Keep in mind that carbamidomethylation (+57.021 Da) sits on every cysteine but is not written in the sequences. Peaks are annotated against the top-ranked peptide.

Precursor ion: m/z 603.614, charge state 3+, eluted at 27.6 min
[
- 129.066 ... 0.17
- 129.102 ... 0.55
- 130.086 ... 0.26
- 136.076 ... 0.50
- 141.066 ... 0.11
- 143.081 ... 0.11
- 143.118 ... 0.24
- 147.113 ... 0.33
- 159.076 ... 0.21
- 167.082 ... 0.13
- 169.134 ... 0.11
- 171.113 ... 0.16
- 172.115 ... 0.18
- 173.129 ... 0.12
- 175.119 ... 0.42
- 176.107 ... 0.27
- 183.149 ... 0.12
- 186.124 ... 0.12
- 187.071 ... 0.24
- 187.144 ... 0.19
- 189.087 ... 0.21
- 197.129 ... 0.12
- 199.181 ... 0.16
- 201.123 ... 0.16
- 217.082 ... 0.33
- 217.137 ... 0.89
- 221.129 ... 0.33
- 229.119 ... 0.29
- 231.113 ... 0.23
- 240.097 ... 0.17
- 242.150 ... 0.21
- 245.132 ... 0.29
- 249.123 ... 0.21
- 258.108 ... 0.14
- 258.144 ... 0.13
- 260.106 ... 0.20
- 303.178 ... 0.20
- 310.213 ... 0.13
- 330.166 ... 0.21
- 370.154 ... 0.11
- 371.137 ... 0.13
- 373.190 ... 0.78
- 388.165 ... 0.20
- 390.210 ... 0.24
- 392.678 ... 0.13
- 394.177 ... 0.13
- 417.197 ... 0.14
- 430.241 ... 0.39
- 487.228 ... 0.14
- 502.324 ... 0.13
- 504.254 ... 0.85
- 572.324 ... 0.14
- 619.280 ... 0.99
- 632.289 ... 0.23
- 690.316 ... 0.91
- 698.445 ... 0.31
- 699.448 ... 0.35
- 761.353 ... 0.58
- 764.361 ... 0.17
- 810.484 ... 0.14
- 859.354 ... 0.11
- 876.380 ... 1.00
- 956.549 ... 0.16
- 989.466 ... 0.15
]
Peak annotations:
mz,ion
129.07,int GA
143.08,int AA
159.08,int DA-CO
175.12,y1
187.07,int DA
189.09,int ST
201.12,int LD-CO
217.14,a2
229.12,int LD
242.15,int IQ
245.13,b2
258.11,int DAA
260.11,int QM
303.18,y3
330.17,int TLD
373.19,b3
388.17,int QMQ
390.21,y4
417.20,int STLD
487.23,y5-NH3
504.25,y5
619.28,y6
632.29,b5
690.32,y7
761.35,y8
859.35,y9-NH3
876.38,y9
989.47,y10
First choice: MIQMQSTLDAADNSGAR (0.99)
Calculated monoisotopic mass: 1807.8193 Da; Matched intensity: 58%; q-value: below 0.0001; Observed mass: 1807.820 Da

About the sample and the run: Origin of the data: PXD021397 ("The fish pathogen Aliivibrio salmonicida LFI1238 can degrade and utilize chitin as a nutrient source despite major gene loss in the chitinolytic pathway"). The sample derives from Aliivibrio salmonicida LFI1238. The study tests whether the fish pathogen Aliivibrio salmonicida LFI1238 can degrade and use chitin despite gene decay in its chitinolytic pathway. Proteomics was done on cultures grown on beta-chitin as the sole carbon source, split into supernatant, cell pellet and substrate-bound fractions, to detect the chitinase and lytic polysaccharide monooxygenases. Experimental condition: strain: LFI1238; medium: minimal medium with 1% beta-chitin as sole carbon source; time: mid-exponential phase. The digest was prepared with trypsin. The mass spectrometer used was Q Exactive, with HCD as the fragmentation method.